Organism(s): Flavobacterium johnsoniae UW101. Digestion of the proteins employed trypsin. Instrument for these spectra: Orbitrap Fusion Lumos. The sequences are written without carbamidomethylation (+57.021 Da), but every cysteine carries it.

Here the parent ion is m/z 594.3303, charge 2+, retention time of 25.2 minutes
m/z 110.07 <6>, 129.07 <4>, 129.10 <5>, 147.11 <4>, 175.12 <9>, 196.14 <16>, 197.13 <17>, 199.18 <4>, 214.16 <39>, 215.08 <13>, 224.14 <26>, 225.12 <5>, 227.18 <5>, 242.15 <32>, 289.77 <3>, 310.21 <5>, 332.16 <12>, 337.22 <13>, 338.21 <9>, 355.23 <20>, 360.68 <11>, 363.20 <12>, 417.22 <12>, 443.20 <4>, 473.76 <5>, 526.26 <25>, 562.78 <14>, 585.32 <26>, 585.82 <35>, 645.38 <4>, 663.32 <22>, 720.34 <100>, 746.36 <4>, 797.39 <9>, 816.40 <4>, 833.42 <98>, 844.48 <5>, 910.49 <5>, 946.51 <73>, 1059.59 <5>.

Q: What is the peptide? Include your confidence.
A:
#1 QLILGHYSTR - secure, 99%

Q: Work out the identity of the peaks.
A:
110.07 immonium H
175.12 y(1)
199.18 int(LI-CO)
214.16 a(2)
224.14 b(2)-H2O
225.12 b(2)-NH3
227.18 int(LI)
242.15 b(2)
332.16 y(5)++
337.22 b(3)-H2O
338.21 b(3)-NH3
355.23 b(3)
360.68 y(6)++
363.20 y(3)
417.22 y(7)++
473.76 y(8)++
526.26 y(4)
585.32 p-H2O++
585.82 p-NH3++
645.38 b(6)-NH3
663.32 y(5)
720.34 y(6)
816.40 y(7)-NH3
833.42 y(7)
946.51 y(8)
1059.59 y(9)

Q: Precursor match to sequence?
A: Theory gives m/z 594.3302; the error is then +0.2 ppm.

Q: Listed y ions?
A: y1, y3, y4, y5, y6, y7, y8 and y9.